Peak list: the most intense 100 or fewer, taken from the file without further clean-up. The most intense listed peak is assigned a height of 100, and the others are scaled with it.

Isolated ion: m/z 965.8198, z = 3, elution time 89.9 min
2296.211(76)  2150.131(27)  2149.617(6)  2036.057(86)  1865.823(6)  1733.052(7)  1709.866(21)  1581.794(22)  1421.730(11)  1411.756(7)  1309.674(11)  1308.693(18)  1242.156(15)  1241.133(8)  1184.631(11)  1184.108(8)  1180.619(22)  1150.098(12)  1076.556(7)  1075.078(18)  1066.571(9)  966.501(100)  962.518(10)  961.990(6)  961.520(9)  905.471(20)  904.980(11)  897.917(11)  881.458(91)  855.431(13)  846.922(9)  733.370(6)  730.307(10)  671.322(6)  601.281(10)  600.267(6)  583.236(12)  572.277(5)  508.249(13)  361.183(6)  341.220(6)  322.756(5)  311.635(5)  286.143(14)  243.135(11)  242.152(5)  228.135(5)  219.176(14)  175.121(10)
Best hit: GDLENAFLNLVQC[Carbamidomethyl]IQNK[Carbamidomethyl]PLYFADR (likely)
Precursor neutral mass: 2894.438 Da
Interpreted peaks:
175.121 → y1
361.183 → y3
508.249 → y4
671.322 → y5
881.458 → y7
1066.571 → y8
1180.619 → y9
1308.693 → y10
1421.730 → y11
1581.794 → y12
1709.866 → y13
855.431 → y13^2
904.980 → y14^2
961.520 → y15^2
2036.057 → y16
1075.078 → y17^2
2296.211 → y18
1184.108 → y19^2
1241.133 → y20^2
286.143 → b3
600.267 → b6
846.922 → y13-NH3^2
583.236 → b6-NH3
730.307 → b7-NH3
228.135 → internal-LN
242.152 → internal-IQ
243.135 → internal-LE
341.220 → internal-LNL

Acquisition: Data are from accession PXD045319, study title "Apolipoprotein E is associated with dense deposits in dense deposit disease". The biological material was derived from Homo sapiens. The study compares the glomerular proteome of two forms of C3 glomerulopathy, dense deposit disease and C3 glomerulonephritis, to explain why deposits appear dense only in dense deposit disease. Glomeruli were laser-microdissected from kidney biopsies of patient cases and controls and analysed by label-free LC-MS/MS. Sample conditions: material: laser-microdissected glomeruli (FFPE kidney biopsy); clinical group: C3 glomerulonephritis. Digestion: trypsin.